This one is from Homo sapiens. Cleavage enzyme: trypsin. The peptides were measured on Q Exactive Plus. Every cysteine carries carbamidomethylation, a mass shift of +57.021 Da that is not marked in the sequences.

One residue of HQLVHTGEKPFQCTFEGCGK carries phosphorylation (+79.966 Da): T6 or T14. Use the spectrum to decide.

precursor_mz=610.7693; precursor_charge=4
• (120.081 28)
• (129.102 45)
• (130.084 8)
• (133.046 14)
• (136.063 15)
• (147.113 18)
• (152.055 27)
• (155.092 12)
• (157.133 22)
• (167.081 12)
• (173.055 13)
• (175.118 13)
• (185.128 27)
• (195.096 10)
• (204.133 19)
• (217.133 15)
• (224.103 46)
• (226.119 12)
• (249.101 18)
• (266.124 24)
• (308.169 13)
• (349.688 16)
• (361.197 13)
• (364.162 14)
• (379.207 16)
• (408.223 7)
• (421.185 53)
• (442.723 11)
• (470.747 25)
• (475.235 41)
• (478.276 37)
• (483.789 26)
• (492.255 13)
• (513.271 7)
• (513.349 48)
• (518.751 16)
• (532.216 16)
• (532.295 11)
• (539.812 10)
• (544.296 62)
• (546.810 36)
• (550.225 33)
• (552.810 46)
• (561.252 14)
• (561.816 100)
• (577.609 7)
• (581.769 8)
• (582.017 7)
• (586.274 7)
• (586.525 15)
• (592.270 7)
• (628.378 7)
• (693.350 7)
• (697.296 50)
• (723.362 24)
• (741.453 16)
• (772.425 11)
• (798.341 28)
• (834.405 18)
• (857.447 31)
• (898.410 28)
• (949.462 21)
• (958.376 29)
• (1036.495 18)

The modified residue is T6: HQLVHT(ph)GEKPFQCTFEGCGK. y7 at 798.341 and y8 at 958.376 can be matched with the modification on T6, but not with it on T14.

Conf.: 99%
Identified fragments:
mz,ion
421.19,y4
697.30,y6
129.10,y1-18
478.28,b4
550.23,y5
958.38,y8
798.34,y7
120.08,imm F
266.12,b2
204.13,y2
147.11,y1
249.10,b2-17
349.69,b6-98^2+
532.22,y5-18
379.21,b3
586.53,prec-98^4+ isotope
364.16,y3
361.20,b3-18
308.17,b5^2+
442.72,b8-98^2+
130.08,y1-17
586.27,prec-98^4+